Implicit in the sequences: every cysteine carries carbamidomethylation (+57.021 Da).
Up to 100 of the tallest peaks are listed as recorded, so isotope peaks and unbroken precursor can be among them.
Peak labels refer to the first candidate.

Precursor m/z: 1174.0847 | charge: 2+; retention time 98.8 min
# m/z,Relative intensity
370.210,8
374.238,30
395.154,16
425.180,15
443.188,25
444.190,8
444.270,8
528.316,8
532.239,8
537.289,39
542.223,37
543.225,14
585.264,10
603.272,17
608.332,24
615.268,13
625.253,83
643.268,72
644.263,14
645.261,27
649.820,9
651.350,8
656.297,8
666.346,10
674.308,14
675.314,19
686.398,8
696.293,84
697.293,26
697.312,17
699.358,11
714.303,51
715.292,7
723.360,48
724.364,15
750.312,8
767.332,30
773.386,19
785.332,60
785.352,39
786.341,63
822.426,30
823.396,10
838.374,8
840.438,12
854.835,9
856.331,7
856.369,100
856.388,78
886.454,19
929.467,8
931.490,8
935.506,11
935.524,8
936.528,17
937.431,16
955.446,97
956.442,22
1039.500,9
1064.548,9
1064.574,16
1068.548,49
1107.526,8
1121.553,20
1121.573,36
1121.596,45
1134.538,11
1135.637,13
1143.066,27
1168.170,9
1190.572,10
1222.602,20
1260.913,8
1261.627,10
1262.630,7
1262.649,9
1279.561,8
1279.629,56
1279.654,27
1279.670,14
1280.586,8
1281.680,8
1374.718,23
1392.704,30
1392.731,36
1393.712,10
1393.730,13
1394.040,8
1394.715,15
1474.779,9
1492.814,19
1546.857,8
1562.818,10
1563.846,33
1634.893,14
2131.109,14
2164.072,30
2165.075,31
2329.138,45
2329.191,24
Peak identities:
374.238,y3
395.154,b4
532.239,internal PDFTA
542.223,b5
543.225,b5 iso1
603.272,internal PDFTAA
608.332,y5
625.253,b6-H2O
643.268,b6
696.293,b7-H2O
697.293,b7-H2O iso1
714.303,b7
723.360,y6
724.364,y6 iso1
767.332,b8-H2O
785.352,b8
822.426,y7
838.374,b9-H2O
856.388,b9
935.524,y8
937.431,b10-H2O
955.446,b10
956.442,b10 iso1
1064.574,y9
1068.548,b11
1107.526,b12-H2O
1121.573,y10
1222.602,y11
1261.627,y12-H2O
1262.630,y12-H2O iso1
1262.649,y12-NH3
1279.654,y12
1374.718,y13-H2O
1392.731,y13
1393.730,y13 iso1
1474.779,y14-NH3
1562.818,y15
Interpretation: [Gln->pyro-Glu]-QAPDFTAAAVLGTGEIVDAYNLK
Confidence: firm
Chemical formula: C106H163N25O35; Monoisotopic mass: 2346.1743 Da; Share of listed intensity explained: 49%; Bonds covered: 16 of 22; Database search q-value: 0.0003

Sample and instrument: Proteins were cut into peptides with trypsin. The mass spectrometer used for acquisition was timsTOF Pro.